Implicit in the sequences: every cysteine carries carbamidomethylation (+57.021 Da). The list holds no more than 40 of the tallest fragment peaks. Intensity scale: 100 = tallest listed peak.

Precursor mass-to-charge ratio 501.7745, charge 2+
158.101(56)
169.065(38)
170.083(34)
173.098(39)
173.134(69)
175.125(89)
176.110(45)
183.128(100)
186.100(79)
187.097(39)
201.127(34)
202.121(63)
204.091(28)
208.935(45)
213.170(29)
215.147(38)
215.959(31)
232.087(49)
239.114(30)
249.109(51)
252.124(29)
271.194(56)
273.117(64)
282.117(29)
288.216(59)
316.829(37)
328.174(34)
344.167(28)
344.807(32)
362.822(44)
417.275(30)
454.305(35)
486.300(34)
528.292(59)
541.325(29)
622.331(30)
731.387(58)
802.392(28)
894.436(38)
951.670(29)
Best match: ISANAEELR
Chance of being right: 90%
Alternative assignments: none in contention
PTMs: none
Theoretical neutral mass: 1001.5142 Da
Error: +20.2 ppm
Matched intensity: 19%
Cleavages seen: 3 of 8
Protein match: Apolipoprotein A-IV (APOA4, E2RE76)
Position in protein: 250-258
Organism: Canis lupus
Precursor neutral mass: 1001.534 Da
Order taken from the database: I1-S2, N4-L8
Fragment ions:
158.101(56) (unassigned)
169.065(38) (unassigned)
170.083(34) (unassigned)
173.098(39) (unassigned)
173.134(69) (a2)
175.125(89) (y1)
176.110(45) (unassigned)
183.128(100) (unassigned)
186.100(79) (unassigned)
187.097(39) (unassigned)
201.127(34) (b2)
202.121(63) (unassigned)
204.091(28) (unassigned)
208.935(45) (unassigned)
213.170(29) (unassigned)
215.147(38) (unassigned)
215.959(31) (unassigned)
232.087(49) (unassigned)
239.114(30) (unassigned)
249.109(51) (unassigned)
252.124(29) (unassigned)
271.194(56) (unassigned)
273.117(64) (unassigned)
282.117(29) (unassigned)
288.216(59) (unassigned)
316.829(37) (unassigned)
328.174(34) (unassigned)
344.167(28) (unassigned)
344.807(32) (unassigned)
362.822(44) (unassigned)
417.275(30) (unassigned)
454.305(35) (unassigned)
486.300(34) (unassigned)
528.292(59) (y4-H2O)
541.325(29) (unassigned)
622.331(30) (unassigned)
731.387(58) (y6)
802.392(28) (y7)
894.436(38) (unassigned)
951.670(29) (unassigned)

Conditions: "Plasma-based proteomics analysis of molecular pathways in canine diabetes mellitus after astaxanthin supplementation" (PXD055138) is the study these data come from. Sampled organism(s): Canis lupus familiaris. The protease here was trypsin.